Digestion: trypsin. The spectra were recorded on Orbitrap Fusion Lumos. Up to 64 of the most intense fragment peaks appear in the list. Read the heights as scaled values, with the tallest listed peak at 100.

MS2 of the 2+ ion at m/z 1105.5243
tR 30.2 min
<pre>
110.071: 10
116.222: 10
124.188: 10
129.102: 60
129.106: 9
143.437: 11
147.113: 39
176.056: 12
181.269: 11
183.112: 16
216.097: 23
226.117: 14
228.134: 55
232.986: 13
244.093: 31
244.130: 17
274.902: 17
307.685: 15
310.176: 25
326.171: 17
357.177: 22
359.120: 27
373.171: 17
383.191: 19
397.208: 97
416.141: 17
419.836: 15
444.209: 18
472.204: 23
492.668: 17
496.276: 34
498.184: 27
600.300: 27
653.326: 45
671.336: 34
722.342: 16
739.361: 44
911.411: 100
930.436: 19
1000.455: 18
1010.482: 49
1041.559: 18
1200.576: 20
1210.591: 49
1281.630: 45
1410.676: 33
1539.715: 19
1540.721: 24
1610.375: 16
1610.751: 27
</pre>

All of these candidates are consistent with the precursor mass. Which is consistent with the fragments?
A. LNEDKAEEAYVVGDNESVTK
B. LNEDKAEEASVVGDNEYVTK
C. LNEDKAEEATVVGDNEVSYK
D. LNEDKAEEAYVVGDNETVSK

Answer: C (LNEDKAEEATVVGDNEVSYK).

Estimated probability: 99%
Ions assigned: 147.113 = y1, 310.176 = y2, 397.208 = y3, 496.276 = y4, 739.361 = y6, 911.411 = y8, 1010.482 = y9, 1210.591 = y11, 1281.630 = y12, 1410.676 = y13, 1539.715 = y14, 1610.751 = y15, 228.134 = b2, 357.177 = b3, 472.204 = b4, 600.300 = b5, 671.336 = b6, 1000.455 = b9, 1200.576 = b11, 129.102 = y1-H2O, 722.342 = y6-NH3, 653.326 = b6-H2O, 444.209 = a4, 216.097 = int NE-CO, 244.093 = int NE, 244.130 = int DK, 359.120 = int NED, 373.171 = int EDK, 416.141 = int GDNE, 1540.721 = y14 isotope